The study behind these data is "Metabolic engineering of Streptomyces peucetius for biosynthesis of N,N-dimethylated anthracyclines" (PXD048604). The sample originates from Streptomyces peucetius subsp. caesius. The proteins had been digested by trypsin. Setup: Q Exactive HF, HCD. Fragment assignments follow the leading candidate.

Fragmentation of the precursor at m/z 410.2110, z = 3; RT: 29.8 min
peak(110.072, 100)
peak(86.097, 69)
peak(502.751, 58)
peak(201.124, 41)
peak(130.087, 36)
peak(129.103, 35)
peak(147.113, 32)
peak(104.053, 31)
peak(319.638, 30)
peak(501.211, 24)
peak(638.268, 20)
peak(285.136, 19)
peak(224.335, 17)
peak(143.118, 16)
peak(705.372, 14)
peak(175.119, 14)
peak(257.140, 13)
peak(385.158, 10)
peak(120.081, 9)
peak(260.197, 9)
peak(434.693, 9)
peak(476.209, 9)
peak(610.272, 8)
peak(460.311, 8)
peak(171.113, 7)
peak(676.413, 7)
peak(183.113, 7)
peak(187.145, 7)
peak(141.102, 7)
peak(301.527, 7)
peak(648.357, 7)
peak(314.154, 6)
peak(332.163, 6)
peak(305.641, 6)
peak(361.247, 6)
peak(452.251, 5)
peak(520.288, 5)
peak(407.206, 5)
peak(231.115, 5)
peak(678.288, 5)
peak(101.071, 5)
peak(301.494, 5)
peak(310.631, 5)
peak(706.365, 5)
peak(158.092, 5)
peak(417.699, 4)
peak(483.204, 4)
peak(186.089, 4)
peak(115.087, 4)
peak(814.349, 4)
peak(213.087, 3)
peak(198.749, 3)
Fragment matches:
- 147.113: y1 +K
- 260.197: y2 +I
- 361.247: y3 +T
- 460.311: y4 +V
- 285.136: b2 +HF
- 501.211: b4 +TD
- 638.268: b5 +H
- 319.638: b5^2
- 385.158: b6^2 +M
- 434.693: b7^2 +V
- 129.103: y1-H2O
- 130.087: y1-NH3
- 483.204: b4-H2O
- 310.631: b5-H2O^2
- 476.209: b8-H2O^2
- 257.140: a2
- 610.272: a5
- 183.113: int(VT-H2O)
- 201.124: int(VT)
- 231.115: int(MV)
- 314.154: int(MVT-H2O)
- 332.163: int(MVT)
- 86.097: immonium L/I
- 104.053: immonium M
- 110.072: immonium H
- 120.081: immonium F
Assignment: HFTDHMVTIK
Conf.: firm, 99%
Modified residues: none
Chemical formula: C55H85N15O15S
Bonds covered: 7 of 9
Taxon: Streptomyces peucetius
Neutral mass: 1227.611 Da
Order not shown by the fragments: H1-F2, T3-D4